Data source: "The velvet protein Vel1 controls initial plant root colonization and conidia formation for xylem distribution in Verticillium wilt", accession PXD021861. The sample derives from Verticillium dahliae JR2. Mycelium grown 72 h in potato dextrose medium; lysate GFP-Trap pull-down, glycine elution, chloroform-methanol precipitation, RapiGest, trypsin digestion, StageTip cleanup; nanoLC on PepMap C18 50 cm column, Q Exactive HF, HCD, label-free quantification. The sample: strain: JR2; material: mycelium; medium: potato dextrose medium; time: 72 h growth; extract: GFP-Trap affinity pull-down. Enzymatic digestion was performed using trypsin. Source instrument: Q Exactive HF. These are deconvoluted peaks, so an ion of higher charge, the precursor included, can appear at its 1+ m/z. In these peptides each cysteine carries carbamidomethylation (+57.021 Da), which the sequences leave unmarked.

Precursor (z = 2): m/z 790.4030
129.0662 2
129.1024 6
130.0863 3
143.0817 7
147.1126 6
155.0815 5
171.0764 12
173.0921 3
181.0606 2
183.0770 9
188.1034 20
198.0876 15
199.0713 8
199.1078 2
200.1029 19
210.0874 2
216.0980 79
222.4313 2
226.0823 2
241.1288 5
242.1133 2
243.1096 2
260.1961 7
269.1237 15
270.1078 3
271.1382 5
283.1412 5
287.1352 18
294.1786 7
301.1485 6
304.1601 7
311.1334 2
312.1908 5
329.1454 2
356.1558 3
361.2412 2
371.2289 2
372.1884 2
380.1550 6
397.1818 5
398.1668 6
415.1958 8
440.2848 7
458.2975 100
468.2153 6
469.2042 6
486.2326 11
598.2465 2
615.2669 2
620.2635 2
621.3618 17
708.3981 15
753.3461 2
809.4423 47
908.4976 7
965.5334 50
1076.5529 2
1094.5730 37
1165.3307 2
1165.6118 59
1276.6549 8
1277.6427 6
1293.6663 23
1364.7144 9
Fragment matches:
y1	147.1126
y2	260.1961
y3	361.2412
y4	458.2975
y5	621.3618
y6	708.3981
y7	809.4423
y8	908.4976
y9	965.5334
y10	1094.5730
y11	1165.6118
y12	1293.6663
y13	1364.7144
b2	216.0980
b3	287.1352
b4	415.1958
b5	486.2326
b6	615.2669
y1-H2O	129.1024
y1-NH3	130.0863
y4-H2O	440.2848
y10-H2O	1076.5529
y12-NH3	1276.6549
b2-H2O	198.0876
b2-NH3	199.0713
b3-H2O	269.1237
b3-NH3	270.1078
b4-H2O	397.1818
b4-NH3	398.1668
b5-H2O	468.2153
b5-NH3	469.2042
b6-NH3	598.2465
b8-H2O	753.3461
a2	188.1034
internal-TA-H2O	155.0815
internal-TA	173.0921
internal-PT	199.1078
internal-AQ	200.1029
internal-AQA	271.1382
internal-TAQ-H2O	283.1412
internal-TAQ	301.1485
internal-QAE-H2O	311.1334
internal-PTI	312.1908
internal-QAE	329.1454
internal-TAQA	372.1884
Suggested sequence: NTAQAEGVTSYPTIK - 0.99
Molecular formula: C68H110N18O25 | Precursor mass error: +1.6 ppm | Matched intensity: 89% | Bonds covered: 13 of 14